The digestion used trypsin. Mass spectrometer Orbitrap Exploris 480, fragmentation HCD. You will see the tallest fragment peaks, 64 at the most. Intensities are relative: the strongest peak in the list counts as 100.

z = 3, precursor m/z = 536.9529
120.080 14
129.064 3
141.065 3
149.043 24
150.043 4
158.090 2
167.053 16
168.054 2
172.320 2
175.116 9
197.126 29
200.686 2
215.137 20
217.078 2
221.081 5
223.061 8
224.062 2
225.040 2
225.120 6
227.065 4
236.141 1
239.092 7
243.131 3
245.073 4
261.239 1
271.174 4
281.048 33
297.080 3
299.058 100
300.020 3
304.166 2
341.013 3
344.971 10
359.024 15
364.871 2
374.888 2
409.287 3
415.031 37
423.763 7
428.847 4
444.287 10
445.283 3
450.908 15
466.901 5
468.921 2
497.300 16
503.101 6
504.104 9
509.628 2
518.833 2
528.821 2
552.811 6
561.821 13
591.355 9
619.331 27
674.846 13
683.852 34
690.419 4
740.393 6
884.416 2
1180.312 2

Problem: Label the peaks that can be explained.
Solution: 175.116 [y1], 444.287 [y4], 591.355 [y5], 690.419 [y6], 423.763 [y7++], 497.300 [y8++], 561.821 [y9++], 619.331 [y10++], 683.852 [y11++], 740.393 [y12++], 243.131 [b2], 158.090 [y1-NH3], 271.174 [y2-NH3], 552.811 [y9-H2O++], 674.846 [y11-H2O++], 225.120 [b2-H2O], 215.137 [a2], 120.080 [Imm-F]

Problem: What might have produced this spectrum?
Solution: ELEDEFRVFGVIR
Assignment confidence: 0.99

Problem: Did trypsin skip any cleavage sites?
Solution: After R7; 1 in total.

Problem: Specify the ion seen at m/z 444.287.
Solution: The peak at m/z 444.287 is the ion y4, which here means the last 4 residues (GVIR), charge 1+.

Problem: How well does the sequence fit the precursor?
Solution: The m/z calculates to 536.9509, so the error is +3.8 ppm.